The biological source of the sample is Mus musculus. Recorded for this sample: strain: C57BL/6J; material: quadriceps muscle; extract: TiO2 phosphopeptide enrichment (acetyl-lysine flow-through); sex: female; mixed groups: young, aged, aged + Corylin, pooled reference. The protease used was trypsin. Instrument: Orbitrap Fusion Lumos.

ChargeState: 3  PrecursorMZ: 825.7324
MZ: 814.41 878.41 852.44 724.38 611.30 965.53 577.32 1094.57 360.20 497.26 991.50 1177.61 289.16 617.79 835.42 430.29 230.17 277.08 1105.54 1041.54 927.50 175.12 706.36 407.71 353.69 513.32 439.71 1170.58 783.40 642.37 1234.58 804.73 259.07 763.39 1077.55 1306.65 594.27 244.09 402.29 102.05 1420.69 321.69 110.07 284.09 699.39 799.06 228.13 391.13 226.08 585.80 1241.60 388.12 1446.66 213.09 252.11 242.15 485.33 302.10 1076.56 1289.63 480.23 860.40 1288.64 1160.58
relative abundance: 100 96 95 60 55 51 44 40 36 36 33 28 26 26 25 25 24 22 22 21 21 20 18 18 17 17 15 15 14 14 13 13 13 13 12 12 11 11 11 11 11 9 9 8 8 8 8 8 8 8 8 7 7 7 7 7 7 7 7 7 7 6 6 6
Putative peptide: [TMT6plex]-K[Lactyl]M[Oxidation]EGDLNEMEIQLNHSNR
Certainty: favoured, 75%
Peaks accounted for:
m/z 102.05: immonium E
m/z 110.07: immonium H
m/z 175.12: y1
m/z 230.17: whole tag
m/z 284.09: int EGD-H2O
m/z 289.16: y2
m/z 302.10: int EGD
m/z 353.69: b3 2+
m/z 402.29: a1
m/z 430.29: b1
m/z 439.71: b5 2+
m/z 513.32: b2-CH4SO
m/z 577.32: b2
m/z 617.79: b8 2+
m/z 642.37: b3-CH4SO
m/z 699.39: b4-CH4SO
m/z 706.36: b3
m/z 763.39: b4
m/z 814.41: b5-CH4SO
m/z 860.40: b5-H2O
m/z 878.41: b5
m/z 927.50: b6-CH4SO
m/z 991.50: b6
m/z 1041.54: b7-CH4SO
m/z 1077.55: a7
m/z 1105.54: b7
m/z 1170.58: b8-CH4SO
m/z 1234.58: b8
m/z 1241.60: y10